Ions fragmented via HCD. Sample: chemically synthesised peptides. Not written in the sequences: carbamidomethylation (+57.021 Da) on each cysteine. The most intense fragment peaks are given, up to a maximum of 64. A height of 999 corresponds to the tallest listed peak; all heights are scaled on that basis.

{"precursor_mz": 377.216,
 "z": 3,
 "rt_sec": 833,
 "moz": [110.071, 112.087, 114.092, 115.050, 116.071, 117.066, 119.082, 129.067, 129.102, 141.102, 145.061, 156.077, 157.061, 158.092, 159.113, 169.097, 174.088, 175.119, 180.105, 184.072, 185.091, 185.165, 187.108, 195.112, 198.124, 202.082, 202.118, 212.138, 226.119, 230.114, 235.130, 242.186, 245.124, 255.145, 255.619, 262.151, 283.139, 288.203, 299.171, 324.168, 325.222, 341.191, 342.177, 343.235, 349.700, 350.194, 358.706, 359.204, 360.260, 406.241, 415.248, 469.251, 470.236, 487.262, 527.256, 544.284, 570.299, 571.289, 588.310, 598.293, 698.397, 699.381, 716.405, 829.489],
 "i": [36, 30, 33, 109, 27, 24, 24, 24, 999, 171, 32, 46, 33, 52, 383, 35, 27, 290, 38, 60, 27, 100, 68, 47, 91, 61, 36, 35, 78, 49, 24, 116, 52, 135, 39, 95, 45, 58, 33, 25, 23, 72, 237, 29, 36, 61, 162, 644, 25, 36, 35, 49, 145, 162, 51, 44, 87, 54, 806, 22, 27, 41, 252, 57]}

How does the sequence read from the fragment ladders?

The precursor m/z of 377.216 at charge 3+ translates to a neutral mass of 1128.626 Da.

y ladder (C-terminus first), start = water + proton (19.018):
y1 175.119: +156.101 = R
y2 262.151: +87.032 = S
y3 359.204: +97.053 = P
y4 487.262: +128.058 = Q
y5 588.310: +101.048 = T
y6 716.405: +128.095 = K
y7 829.489: +113.084 = L/I
End of the y ladder to MH+: 300.14 = a stretch that the mass alone does not identify

b ions read from the N-terminal end; the starting point is a proton (1.007):
b 115.050: +114.043 = perhaps N, or G + G
b 202.082: +87.032 = S

Given the precursor mass, the b ion at 202.082 and the y ion at 829.489 break bonds that are 99.07 apart: V

So far the sequence reads <114.043>SVLKTQPSR, with masses in place of the unread parts. L is written for L/I.

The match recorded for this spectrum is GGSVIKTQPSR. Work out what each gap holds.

- GG: calculated 114.043, observed 114.043
The whole peptide comes to 1128.625 Da, against 1128.626 measured.

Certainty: secure
Fragment assignments: {"588.310": "y5", "359.204": "y3", "159.113": "internal-SV-CO", "175.119": "y1", "716.405": "y6", "342.177": "y3-NH3", "358.706": "y6^2+", "487.262": "y4", "470.236": "y4-NH3", "242.186": "internal-IK", "115.050": "b2", "262.151": "y2", "198.124": "internal-QP-CO", "570.299": "y5-H2O", "226.119": "internal-QP", "341.191": "y3-H2O", "187.108": "internal-SV", "350.194": "y6-NH3^2+", "202.082": "b3", "184.072": "b3-H2O", "829.489": "y7", "571.289": "y5-NH3", "158.092": "y1-NH3", "245.124": "y2-NH3", "469.251": "y4-H2O", "230.114": "internal-TQ", "283.139": "b4-H2O", "699.381": "y6-NH3", "180.105": "y3^2+", "349.700": "y6-H2O^2+", "406.241": "y7-H2O^2+", "202.118": "internal-TQ-CO", "415.248": "y7^2+", "169.097": "internal-SV-H2O", "145.061": "internal-GS", "112.087": "imm R-NH3", "343.235": "internal-IKT", "185.091": "internal-PS", "174.088": "a3", "698.397": "y6-H2O", "117.066": "internal-GS-CO", "235.130": "y4-H2O^2+", "325.222": "internal-IKT-H2O"}